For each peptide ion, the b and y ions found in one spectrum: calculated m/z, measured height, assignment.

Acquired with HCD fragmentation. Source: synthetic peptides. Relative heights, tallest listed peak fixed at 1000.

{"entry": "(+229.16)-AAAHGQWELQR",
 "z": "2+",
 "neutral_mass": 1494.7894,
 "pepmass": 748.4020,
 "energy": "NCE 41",
 "peakList": [[175.119,1000,"y(1)"],[301.207,520,"b(1)"],[372.244,690,"b(2)"],[383.214,540,"b(6)^2"],[416.262,450,"y(3)"],[443.282,790,"b(3)"],[476.254,280,"b(7)^2"],[540.775,440,"b(8)^2"],[545.304,220,"y(4)"],[580.340,350,"b(4)"],[637.362,220,"b(5)"],[765.421,390,"b(6)"],[916.464,550,"y(7)"],[1053.522,570,"y(8)"],[1080.542,240,"b(8)"],[1124.560,420,"y(9)"]]}

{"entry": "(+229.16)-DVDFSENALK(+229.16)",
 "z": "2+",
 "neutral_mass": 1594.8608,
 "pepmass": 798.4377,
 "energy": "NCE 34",
 "peakList": [[345.197,597,"b(1)"],[376.276,722,"y(1)"],[444.266,250,"b(2)"],[489.360,264,"y(2)"],[559.292,1000,"b(3)"],[560.397,167,"y(3)"],[674.440,208,"y(4)"],[706.361,167,"b(4)"],[793.393,111,"b(5)"],[803.482,97,"y(5)"],[890.514,153,"y(6)"],[922.436,125,"b(6)"],[1036.479,125,"b(7)"],[1037.583,250,"y(7)"],[1107.516,139,"b(8)"],[1152.610,83,"y(8)"],[1220.600,69,"b(9)"],[1251.678,56,"y(9)"]]}

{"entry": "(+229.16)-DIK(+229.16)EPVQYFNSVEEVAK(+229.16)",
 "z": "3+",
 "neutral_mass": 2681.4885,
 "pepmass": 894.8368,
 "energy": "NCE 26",
 "peakList": [[345.197,167,"b(1)"],[376.276,417,"y(1)"],[447.313,750,"y(2)"],[472.794,417,"b(4)^2"],[546.381,417,"y(3)"],[570.855,417,"b(6)^2"],[634.884,833,"b(7)^2"],[675.424,417,"y(4)"],[716.416,833,"b(8)^2"],[789.950,750,"b(9)^2"],[804.466,1000,"y(5)"],[846.972,833,"b(10)^2"],[890.488,750,"b(11)^2"],[903.535,333,"y(6)"],[940.022,667,"b(12)^2"],[944.582,167,"b(4)"],[990.567,333,"y(7)"],[1004.543,583,"b(13)^2"],[1069.065,583,"b(14)^2"],[1104.610,417,"y(8)"],[1118.599,417,"b(15)^2"],[1140.703,83,"b(6)"],[1154.117,167,"b(16)^2"],[1169.657,83,"y(16)^2"],[1251.678,167,"y(9)"],[1268.761,83,"b(7)"],[1414.742,83,"y(10)"]]}

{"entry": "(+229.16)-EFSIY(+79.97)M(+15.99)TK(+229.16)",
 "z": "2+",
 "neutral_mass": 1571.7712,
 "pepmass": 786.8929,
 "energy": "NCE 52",
 "peakList": [[359.213,1000,"b(1)"],[376.276,740,"y(1)"],[477.323,120,"y(2)"],[506.281,400,"b(2)"],[593.313,480,"b(3)"],[706.397,90,"b(4)"],[949.427,10,"b(5)"]]}

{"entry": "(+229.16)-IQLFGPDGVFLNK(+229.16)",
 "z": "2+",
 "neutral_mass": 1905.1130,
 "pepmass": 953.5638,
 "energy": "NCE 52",
 "peakList": [[343.254,1000,"b(1)"],[376.276,140,"y(1)"],[471.313,930,"b(2)"],[490.319,90,"y(2)"],[584.397,150,"b(3)"],[603.403,40,"y(3)"],[731.465,40,"b(4)"],[750.471,20,"y(4)"],[788.487,30,"b(5)"],[1000.567,10,"b(7)"]]}

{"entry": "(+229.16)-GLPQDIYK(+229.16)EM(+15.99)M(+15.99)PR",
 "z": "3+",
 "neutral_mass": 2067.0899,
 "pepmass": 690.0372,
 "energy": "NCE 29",
 "peakList": [[400.276,333,"b(2)"],[664.849,1000,"y(8)^2"],[740.414,1000,"b(5)"],[751.935,333,"b(9)^2"]]}

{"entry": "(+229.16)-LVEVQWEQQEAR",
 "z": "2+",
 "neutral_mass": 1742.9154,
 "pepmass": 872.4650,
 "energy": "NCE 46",
 "peakList": [[175.119,550,"y(1)"],[246.156,440,"y(2)"],[343.254,960,"b(1)"],[375.199,60,"y(3)"],[442.323,470,"b(2)"],[503.257,70,"y(4)"],[571.365,1000,"b(3)"],[631.316,150,"y(5)"],[670.434,350,"b(4)"],[760.358,50,"y(6)"],[798.492,330,"b(5)"],[946.438,60,"y(7)"],[984.572,30,"b(6)"],[1074.496,30,"y(8)"],[1113.614,30,"b(7)"],[1173.565,50,"y(9)"],[1302.607,20,"y(10)"],[1401.676,20,"y(11)"],[1569.811,10,"b(11)"]]}

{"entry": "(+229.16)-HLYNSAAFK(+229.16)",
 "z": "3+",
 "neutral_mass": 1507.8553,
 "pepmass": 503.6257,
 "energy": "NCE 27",
 "peakList": [[240.660,20,"b(2)^2"],[262.176,100,"y(2)^2"],[297.694,40,"y(3)^2"],[322.192,120,"b(3)^2"],[333.213,40,"y(4)^2"],[367.229,120,"b(1)"],[376.276,600,"y(1)"],[379.213,530,"b(4)^2"],[422.729,750,"b(5)^2"],[458.248,290,"b(6)^2"],[480.313,260,"b(2)"],[493.766,190,"b(7)^2"],[523.344,1000,"y(2)"],[594.381,970,"y(3)"],[643.377,190,"b(3)"],[665.418,210,"y(4)"],[752.450,110,"y(5)"],[757.419,90,"b(4)"],[844.451,40,"b(5)"],[866.493,40,"y(6)"],[915.489,50,"b(6)"],[986.526,50,"b(7)"]]}

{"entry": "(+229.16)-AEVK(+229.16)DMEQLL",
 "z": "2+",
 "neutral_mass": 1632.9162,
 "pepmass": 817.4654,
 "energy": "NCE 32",
 "peakList": [[132.102,20,"y(1)"],[245.186,20,"y(2)"],[301.207,90,"b(1)"],[430.250,100,"b(2)"],[501.305,570,"b(5)^2"],[529.318,40,"b(3)"],[566.825,100,"b(6)^2"],[631.347,410,"b(7)^2"],[695.376,1000,"b(8)^2"],[751.918,660,"b(9)^2"],[886.576,10,"b(4)"],[1001.603,30,"b(5)"],[1105.612,30,"y(7)"],[1204.681,30,"y(8)"],[1261.686,30,"b(7)"],[1333.724,20,"y(9)"]]}

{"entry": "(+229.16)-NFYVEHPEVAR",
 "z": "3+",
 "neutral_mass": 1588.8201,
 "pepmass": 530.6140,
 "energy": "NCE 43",
 "peakList": [[175.119,371,"y(1)"],[246.156,71,"y(2)"],[286.164,114,"y(5)^2"],[344.213,457,"b(1)"],[345.224,371,"y(3)"],[354.693,29,"y(6)^2"],[474.267,286,"y(4)"],[491.282,886,"b(2)"],[510.261,29,"b(6)^2"],[571.320,1000,"y(5)"],[654.345,786,"b(3)"],[708.379,114,"y(6)"],[753.413,314,"b(4)"],[837.421,57,"y(7)"],[882.456,229,"b(5)"],[936.490,29,"y(8)"]]}

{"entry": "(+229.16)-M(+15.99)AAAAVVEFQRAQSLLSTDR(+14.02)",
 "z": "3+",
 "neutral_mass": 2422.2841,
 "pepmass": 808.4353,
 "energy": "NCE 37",
 "peakList": [[189.135,1000,"y(1)"],[304.162,50,"y(2)"],[377.206,410,"b(1)"],[405.209,20,"y(3)"],[448.243,70,"b(2)"],[492.241,70,"y(4)"],[519.280,160,"b(3)"],[580.823,150,"y(10)^2"],[590.317,170,"b(4)"],[605.325,80,"y(5)"],[644.852,60,"y(11)^2"],[661.354,420,"b(5)"],[710.384,40,"b(11)^2"],[718.386,1000,"y(12)^2"],[745.903,30,"b(12)^2"],[760.422,460,"b(6)"],[805.441,110,"y(7)"],[832.442,140,"y(14)^2"],[853.448,20,"b(14)^2"],[859.491,150,"b(7)"],[881.976,110,"y(15)^2"],[909.990,150,"b(15)^2"],[917.495,210,"y(16)^2"],[933.500,70,"y(8)"],[953.013,390,"y(17)^2"],[988.534,180,"b(8)"],[1004.537,140,"y(9)"],[1024.050,240,"y(19)^2"],[1135.602,360,"b(9)"],[1419.762,30,"b(11)"]]}

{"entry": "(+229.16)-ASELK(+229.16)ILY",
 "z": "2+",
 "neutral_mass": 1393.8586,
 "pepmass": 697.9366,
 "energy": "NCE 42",
 "peakList": [[182.081,20,"y(1)"],[295.165,20,"y(2)"],[301.207,310,"b(1)"],[388.239,230,"b(2)"],[494.316,920,"b(5)^2"],[517.282,1000,"b(3)"],[550.858,340,"b(6)^2"],[607.400,130,"b(7)^2"],[630.366,550,"b(4)"],[765.507,150,"y(4)"],[878.591,100,"y(5)"],[987.624,20,"b(5)"],[1007.634,20,"y(6)"],[1094.666,60,"y(7)"]]}